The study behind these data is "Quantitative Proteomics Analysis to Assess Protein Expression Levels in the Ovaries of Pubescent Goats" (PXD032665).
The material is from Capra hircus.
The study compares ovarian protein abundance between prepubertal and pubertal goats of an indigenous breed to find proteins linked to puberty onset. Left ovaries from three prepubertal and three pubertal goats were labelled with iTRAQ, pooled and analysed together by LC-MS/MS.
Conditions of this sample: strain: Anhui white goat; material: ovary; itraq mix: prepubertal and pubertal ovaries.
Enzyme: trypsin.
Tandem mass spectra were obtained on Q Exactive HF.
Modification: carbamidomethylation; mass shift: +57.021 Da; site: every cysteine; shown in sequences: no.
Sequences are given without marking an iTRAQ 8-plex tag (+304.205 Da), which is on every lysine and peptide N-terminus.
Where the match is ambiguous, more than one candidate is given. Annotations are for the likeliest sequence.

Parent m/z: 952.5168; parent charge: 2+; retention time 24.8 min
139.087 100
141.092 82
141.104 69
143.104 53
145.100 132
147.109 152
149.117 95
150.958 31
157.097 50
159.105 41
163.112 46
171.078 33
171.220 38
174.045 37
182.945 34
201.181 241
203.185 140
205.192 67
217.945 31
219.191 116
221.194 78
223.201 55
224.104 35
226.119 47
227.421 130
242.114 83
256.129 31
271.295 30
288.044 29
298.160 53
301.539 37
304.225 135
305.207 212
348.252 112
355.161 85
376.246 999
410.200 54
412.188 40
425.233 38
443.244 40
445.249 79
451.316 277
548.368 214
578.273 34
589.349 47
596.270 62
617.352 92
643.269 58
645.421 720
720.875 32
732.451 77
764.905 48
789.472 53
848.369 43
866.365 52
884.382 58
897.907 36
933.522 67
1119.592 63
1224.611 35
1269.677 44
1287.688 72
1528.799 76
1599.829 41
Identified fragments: y(1) at 451.32; y(2) at 548.37; y(3) at 645.42; y(4) at 732.45; y(5) at 789.47; y(7) at 933.52; y(9) at 1119.59; y(11) at 1287.69; y(14) at 1528.80; y(14)^2 at 764.91; b(1) at 376.25; b(4) at 617.35; y(11)-18 at 1269.68; a(1) at 348.25; int(PAG) at 226.12; int(PGS) at 242.11; int(SPA) at 256.13; int(PAGE) at 355.16; int(PGSPA) at 410.20
Candidate: APGSPAGEGSGSPPK, very strong
Mods: only the fixed ones | Calculated mass: 1903.0261 Da | Precursor mass error: -3.7 ppm | Share of listed intensity explained: 51% | Measured neutral mass: 1903.019 Da